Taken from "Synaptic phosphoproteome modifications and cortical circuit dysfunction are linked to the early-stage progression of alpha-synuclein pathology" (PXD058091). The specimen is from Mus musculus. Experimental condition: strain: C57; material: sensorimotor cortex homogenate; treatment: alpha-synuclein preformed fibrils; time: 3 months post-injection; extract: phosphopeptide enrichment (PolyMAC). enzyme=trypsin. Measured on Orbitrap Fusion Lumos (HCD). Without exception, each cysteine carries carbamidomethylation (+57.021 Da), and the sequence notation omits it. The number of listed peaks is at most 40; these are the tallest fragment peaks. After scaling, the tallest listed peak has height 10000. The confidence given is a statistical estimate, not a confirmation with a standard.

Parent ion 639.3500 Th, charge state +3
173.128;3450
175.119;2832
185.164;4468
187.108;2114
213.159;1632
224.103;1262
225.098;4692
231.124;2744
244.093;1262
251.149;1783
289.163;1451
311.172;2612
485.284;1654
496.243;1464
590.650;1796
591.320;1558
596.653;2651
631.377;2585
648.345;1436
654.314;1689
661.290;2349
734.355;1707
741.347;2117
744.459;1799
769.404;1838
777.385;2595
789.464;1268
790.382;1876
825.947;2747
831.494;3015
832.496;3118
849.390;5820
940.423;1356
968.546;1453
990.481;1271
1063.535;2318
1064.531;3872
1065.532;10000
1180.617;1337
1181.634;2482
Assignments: 175.119 y1, 631.377 y5, 744.459 y6, 831.494 y7, 832.496 y7 M+1, 968.546 y8, 1180.617 y10
Peptide candidates:
  KHLEINPDHSIIETLR isolated at M+1 (low)
  KHLEIN(deam)PDHSIIETLR (very low)
Deamidation and a 13C precursor both add about 1 Da.
Precursor neutral mass: 1915.028 Da (M+1 peak)